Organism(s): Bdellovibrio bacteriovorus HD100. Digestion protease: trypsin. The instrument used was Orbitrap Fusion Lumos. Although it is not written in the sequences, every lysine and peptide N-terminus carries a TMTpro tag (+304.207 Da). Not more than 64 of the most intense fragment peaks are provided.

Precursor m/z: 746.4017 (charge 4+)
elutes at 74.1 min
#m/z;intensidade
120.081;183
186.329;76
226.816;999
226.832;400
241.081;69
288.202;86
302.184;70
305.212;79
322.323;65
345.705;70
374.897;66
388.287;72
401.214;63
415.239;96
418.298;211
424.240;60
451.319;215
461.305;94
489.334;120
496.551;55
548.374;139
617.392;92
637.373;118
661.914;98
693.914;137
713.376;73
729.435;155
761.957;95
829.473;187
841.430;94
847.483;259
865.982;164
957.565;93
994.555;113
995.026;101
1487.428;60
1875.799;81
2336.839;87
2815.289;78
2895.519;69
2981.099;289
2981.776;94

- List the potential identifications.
  #1 IAQETFEEGSEALKQDM[Oxidation]K: 99%

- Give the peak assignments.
  b5 at 847.483, y1 at 451.319, b1 at 418.298, b5-H2O at 829.473, immonium F at 120.081, y10²⁺ at 865.982, y7²⁺ at 729.435, y6²⁺ at 693.914, b2 at 489.334, y5²⁺ at 637.373, b6 at 994.555, y12²⁺ at 995.026, y6-CH4SO²⁺ at 661.914, y4 at 841.430, b3 at 617.392, cleaved tag at 305.212, y3 at 713.376

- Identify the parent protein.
  Malonyl CoA-acyl carrier protein transacylase (fabD, Q6MLJ6), residues 26 to 43.

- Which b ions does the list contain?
  b1, b2, b3, b5 and b6.

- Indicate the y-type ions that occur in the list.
  y1, y3, y4, y5, y6, y7, y10 and y12.

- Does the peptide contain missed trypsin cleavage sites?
  Missed after K14; count 1.